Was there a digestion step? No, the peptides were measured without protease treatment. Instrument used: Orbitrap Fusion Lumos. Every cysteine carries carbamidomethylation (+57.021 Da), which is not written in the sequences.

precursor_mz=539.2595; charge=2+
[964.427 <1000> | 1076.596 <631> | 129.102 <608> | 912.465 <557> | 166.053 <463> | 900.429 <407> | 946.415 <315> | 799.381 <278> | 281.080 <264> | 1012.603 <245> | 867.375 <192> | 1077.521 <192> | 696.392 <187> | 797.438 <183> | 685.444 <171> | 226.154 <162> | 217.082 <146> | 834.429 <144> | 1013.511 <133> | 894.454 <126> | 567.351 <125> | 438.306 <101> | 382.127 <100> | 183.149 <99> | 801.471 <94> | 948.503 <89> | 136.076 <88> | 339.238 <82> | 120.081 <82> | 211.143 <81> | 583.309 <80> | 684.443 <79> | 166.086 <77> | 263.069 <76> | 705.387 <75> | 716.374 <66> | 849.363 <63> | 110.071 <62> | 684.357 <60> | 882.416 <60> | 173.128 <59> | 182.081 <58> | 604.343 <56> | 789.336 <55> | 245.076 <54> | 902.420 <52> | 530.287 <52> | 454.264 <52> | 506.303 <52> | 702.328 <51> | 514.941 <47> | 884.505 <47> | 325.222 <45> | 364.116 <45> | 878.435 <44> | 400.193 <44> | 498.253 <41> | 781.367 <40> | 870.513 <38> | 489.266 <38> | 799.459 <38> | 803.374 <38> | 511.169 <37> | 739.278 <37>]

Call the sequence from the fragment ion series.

Precursor m/z 539.2595 at 2+ works out to 1076.504 Da neutral mass.

y series (read from the C-terminus; start 19.018, water plus a proton):
y1 166.053: +147.035 = M(+15.99)
y2 281.080: +115.027 = D
y3 382.127: +101.047 = T
y4 511.169: +129.042 = E
y6 739.278: +228.109 = a gap (could be D + L/I, or E + V, or M + P, in either order)
y7 867.375: +128.097 = K
y8 964.427: +97.052 = P
The last y ion falls 113.08 short of MH+, which corresponds to L/I

b series, reading in from the N-terminus, initial value a proton (1.007):
b2 211.143: +210.136 = a gap (could be L/I + P, in either order)
b3 339.238: +128.095 = K
b4 438.306: +99.068 = V
b5 567.351: +129.045 = E
b6 696.392: +129.041 = E
b7 797.438: +101.046 = T
b8 912.465: +115.027 = D
Subtract the last b ion from the whole peptide (MH+, less water): 147.04 = M(+15.99)

Peptide: LPKVEETDM[Oxidation] | calculated mass: 1076.506 Da. The mass differences alone cannot distinguish L from I.

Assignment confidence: 0.99
Ions assigned: y1 at 166.05, a2 at 183.15, b2 at 211.14, y2-64 at 217.08, int. PK at 226.15, y2-18 at 263.07, y2 at 281.08, int. PKV at 325.22, b3 at 339.24, y3-18 at 364.12, y3 at 382.13, b4 at 438.31, int. PKVE at 454.26, y4 at 511.17, b5 at 567.35, int. PKVEE at 583.31, int. PKVEET at 684.36, b6 at 696.39, y6 at 739.28, b7 at 797.44, y7-64 at 803.37, y7-18 at 849.36, y7 at 867.38, b8-18 at 894.45, y8-64 at 900.43, b8 at 912.47, y8-18 at 946.42, y8 at 964.43